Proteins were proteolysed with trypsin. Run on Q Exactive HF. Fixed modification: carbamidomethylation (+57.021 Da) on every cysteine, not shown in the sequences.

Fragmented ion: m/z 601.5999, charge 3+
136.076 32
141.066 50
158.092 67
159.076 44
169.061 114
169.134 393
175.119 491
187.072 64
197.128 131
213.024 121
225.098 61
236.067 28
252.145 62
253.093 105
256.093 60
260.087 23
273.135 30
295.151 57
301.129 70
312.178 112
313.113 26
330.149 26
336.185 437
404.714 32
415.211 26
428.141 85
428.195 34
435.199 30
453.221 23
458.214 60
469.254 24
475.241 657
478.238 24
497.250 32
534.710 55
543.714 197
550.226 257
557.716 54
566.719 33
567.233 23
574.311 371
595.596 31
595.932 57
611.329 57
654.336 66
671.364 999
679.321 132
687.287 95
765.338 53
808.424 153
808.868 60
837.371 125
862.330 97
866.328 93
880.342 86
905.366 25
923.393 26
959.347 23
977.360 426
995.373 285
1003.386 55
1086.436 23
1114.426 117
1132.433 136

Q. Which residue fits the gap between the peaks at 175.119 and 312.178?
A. They sit 137.059 apart, and that matches histidine (H) (residue mass 137.059).

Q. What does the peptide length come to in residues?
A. Residue count: 15.

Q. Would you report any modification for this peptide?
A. Modifications to report: none.

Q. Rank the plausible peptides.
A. EGSGDYRDDHPVYHR, probability 0.99

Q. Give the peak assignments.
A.
671.364  y5+
475.241  y3+
175.119  y1+
336.185  y5++
977.360  b9-H2O+
169.134  PV-CO internal
574.311  y4+
995.373  b9+
550.226  DYRD internal
808.424  y6+
1132.433  b10+
679.321  y10++
197.128  PV internal
837.371  y14++
1114.426  b10-H2O+
169.061  b2-H2O+
312.178  y2+
253.093  DH internal
862.330  b8-H2O+
880.342  b8+
428.141  b5-H2O+
301.129  YH internal
158.092  y1-NH3+
654.336  y5-NH3+
187.072  b2+
225.098  DH-CO internal
808.868  y13++
256.093  b3-H2O+
458.214  y3-NH3+
295.151  y2-NH3+
595.932  precursor-H2O+++ isotope
557.716  b10-H2O++
159.076  a2+
566.719  b10++
404.714  y6++
497.250  HPVY internal
136.076  imm(Y)
595.596  precursor-H2O+++
273.135  YH-CO internal
435.199  DYR internal
313.113  b4-H2O+
453.221  y7-H2O++
260.087  SGD internal

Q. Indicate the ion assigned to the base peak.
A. The peak at m/z 671.364 is assigned to y5+, which represents the last 5 residues (PVYHR), charge 1+.